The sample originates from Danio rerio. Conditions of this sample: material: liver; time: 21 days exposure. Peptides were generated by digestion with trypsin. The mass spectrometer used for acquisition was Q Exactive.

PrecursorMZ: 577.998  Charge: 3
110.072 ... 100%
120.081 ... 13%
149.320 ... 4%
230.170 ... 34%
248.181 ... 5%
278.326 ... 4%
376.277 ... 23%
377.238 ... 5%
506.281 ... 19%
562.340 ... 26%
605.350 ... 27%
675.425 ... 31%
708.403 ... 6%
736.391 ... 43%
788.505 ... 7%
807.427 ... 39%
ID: (tmt)-FEVMAHIIGEK(tmt) (99%)
Chemical formula: C74[13C]8H132N16[15N]2O20S | Calculated mass: 1730.9795 Da | Protein match: Glutathione S-transferase kappa (gstk1, Q6DGU9) | Protein positions: 206-216 | Organism: Danio rerio | Stretches of unproven order: G9-E10
Peak labels:
110.072 imm H
120.081 imm F
230.170 intact tag
376.277 y1
377.238 b1
506.281 b2
562.340 y3
605.350 b3
675.425 y4
736.391 b4
788.505 y5
807.427 b5